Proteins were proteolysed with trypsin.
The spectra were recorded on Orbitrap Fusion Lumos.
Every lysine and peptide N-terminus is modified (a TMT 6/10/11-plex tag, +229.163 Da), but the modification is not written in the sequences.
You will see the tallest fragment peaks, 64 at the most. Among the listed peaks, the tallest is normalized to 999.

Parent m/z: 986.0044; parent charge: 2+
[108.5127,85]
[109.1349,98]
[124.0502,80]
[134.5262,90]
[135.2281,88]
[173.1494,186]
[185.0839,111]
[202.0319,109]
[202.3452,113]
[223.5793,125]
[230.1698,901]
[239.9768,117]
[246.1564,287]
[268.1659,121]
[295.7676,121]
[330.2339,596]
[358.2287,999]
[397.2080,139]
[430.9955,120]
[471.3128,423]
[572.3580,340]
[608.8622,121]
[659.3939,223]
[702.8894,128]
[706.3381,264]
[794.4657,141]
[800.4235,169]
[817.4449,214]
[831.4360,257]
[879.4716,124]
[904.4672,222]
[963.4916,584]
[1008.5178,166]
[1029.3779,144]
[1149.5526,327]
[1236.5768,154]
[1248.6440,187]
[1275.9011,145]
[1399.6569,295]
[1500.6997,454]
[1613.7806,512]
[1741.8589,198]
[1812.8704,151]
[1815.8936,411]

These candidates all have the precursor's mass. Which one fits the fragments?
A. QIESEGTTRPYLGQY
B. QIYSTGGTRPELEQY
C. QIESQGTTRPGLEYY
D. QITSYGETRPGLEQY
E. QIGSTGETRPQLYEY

Answer: D
Matches (b and y ions) = 5 for A, 7 for B, 4 for C, 13 for D and 4 for E.

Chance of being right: 0.99
Fragment matches: y6 706.3381, y8 963.4916, y10 1149.5526, y12 1399.6569, y13 1500.6997, y14 1613.7806, b1 358.2287, b2 471.3128, b3 572.3580, b4 659.3939, b6 879.4716, b7 1008.5178, b13 2+ 831.4360, b9-NH3 1248.6440, a1 330.2339, internal-PGL 268.1659, internal-PGLE 397.2080, intact tag 230.1698